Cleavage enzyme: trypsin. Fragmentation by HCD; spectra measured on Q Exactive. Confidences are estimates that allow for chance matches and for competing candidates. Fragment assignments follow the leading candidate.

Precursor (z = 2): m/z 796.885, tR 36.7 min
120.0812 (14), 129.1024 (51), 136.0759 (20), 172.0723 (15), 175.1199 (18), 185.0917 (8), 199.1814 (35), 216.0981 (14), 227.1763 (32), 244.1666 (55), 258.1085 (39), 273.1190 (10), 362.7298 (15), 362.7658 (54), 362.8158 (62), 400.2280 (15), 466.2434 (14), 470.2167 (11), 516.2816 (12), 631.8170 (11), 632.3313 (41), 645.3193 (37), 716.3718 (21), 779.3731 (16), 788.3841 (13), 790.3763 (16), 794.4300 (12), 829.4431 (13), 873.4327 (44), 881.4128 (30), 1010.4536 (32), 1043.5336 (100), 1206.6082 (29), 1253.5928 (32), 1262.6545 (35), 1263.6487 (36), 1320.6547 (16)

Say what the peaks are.
244.1666: y2 | 516.2816: y5 | 645.3193: y6 | 873.4327: y8 | 1043.5336: y10 | 1206.6082: y11 | 1320.6547: y12 | 172.0723: b2 | 273.1190: b3 | 129.1024: y1-H2O | 136.0759: imm(Y)

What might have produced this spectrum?
GNTNYGLDIESGQPK (0.99)

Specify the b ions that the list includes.
b2 and b3.

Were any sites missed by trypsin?
No.

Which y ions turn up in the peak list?
y2, y5, y6, y8, y10, y11 and y12.